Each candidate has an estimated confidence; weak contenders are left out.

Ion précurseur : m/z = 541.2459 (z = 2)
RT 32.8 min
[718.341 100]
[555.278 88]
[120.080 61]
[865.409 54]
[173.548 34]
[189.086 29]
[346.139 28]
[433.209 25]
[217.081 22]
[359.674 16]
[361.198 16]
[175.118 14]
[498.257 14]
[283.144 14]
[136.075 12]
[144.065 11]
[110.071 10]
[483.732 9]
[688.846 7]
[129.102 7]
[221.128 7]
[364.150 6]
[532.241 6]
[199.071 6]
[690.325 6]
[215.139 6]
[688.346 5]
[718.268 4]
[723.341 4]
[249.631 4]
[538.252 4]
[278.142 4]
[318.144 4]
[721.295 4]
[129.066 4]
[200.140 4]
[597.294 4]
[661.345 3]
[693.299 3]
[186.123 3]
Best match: DTFYGHWR
ID confidence: confident
Other candidates: n/a
Molecular formula: C51H64N14O13
Theoretical neutral mass: 1080.4777 Da
Error: -0.4 ppm
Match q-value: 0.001
Organism: Mus musculus
Neutral mass: 1080.477 Da
Termini: one end was not made by the enzyme
Order taken from the database: none
Peak assignments:
imm H	110.07
imm F	120.08
imm Y	136.08
y1	175.12
a2	189.09
b2-H2O	199.07
b2	217.08
y4++	278.14
b3-H2O	346.14
y5++	359.67
y2	361.20
b3	364.15
y6++	433.21
y7++	483.73
y3	498.26
parent-H2O++	532.24
y4-NH3	538.25
y4	555.28
a6	693.30
y5	718.34
b6	721.30
y6	865.41

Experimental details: Source organism: Mus musculus. Cleaved with trypsin. How were the spectra acquired? On Orbitrap Fusion Lumos, using HCD.